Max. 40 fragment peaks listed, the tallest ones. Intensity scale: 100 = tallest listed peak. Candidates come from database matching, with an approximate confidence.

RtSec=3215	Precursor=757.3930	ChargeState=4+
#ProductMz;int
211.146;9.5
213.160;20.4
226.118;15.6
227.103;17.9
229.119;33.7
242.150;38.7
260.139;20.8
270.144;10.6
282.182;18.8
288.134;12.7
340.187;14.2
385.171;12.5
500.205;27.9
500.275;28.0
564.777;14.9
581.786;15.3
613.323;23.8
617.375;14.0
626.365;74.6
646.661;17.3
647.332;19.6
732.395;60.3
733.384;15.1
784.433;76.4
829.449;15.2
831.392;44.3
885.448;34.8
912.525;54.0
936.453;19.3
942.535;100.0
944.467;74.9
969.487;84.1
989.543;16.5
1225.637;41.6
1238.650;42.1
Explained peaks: 626.365: y6, 784.433: y8, 912.525: y9, 1238.650: y11, 885.448: y16++, 969.487: y18++, 646.661: y18+++, 733.384: y20+++, 617.375: b5, 732.395: b6, 829.449: b7, 942.535: b8, 211.146: b2-NH3, 213.160: int. VL, 270.144: int. PAT, 385.171: int. PATD
Interpretation: KVLFEDPLFPATDDSLYYKGTPGPTVR (0.90)
Calculated monoisotopic mass: 3025.5437 Da | Precursor mass error: -0.3 ppm | Matched intensity: 56% | Bonds covered: 10 of 26 | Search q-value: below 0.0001 | Precursor neutral mass: 3025.543 Da | Order not fixed by the main ion series: K1-E5, P10-A11, T12-L16, G20-T21, P22-R27

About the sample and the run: Taxonomy: Mus musculus. Sample conditions: strain: GAN-KP gastric cancer cells; material: extracellular vesicles from conditioned medium. The protein sample was treated with trypsin for digestion. Mass spectrometer used: Q Exactive.